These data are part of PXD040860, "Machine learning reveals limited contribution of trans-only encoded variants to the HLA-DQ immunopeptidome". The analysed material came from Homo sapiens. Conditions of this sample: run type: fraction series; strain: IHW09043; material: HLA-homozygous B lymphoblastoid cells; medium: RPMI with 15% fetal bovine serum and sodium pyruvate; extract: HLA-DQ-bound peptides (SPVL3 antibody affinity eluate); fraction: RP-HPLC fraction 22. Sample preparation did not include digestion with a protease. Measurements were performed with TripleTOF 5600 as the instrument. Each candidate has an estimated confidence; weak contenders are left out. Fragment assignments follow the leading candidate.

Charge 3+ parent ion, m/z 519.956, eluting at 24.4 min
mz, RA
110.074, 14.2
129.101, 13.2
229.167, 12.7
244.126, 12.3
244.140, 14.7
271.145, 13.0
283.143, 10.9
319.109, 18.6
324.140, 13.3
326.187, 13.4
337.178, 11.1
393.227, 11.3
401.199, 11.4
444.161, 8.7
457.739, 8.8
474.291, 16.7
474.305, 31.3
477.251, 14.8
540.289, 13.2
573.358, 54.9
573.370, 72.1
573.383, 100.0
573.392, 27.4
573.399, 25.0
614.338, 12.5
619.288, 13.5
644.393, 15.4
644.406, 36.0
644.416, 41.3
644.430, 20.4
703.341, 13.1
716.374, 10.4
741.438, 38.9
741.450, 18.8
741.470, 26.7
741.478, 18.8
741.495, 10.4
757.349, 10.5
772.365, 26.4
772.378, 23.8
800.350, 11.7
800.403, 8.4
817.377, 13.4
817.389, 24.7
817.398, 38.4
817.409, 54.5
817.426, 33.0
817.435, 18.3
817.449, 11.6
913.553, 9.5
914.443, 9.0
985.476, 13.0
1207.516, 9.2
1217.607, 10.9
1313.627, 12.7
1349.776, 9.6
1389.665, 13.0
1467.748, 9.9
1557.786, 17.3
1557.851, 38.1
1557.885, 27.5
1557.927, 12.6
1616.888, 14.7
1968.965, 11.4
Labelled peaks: {"474.305": "y4+", "573.370": "y5+", "644.406": "y6+", "741.470": "y7+", "393.227": "b4+", "540.289": "b5+", "817.398": "b7+", "914.443": "b8+", "985.476": "b9+", "1557.851": "precursor+", "110.074": "imm H"}
Best match: VVHGFYNPAVSRIV (90%)
Modified residues: none; Chemical formula: C73H112N20O18; Calculated mass: 1556.8463 Da; Source protein: Calcium-transporting ATPase type 2C member 1 (ATP2C1, P98194); Protein positions: 392-405; Taxon: Homo sapiens; Precursor neutral mass: 1556.846 Da; Stretches of unproven order: V1-G4, Y6-N7, S11-V14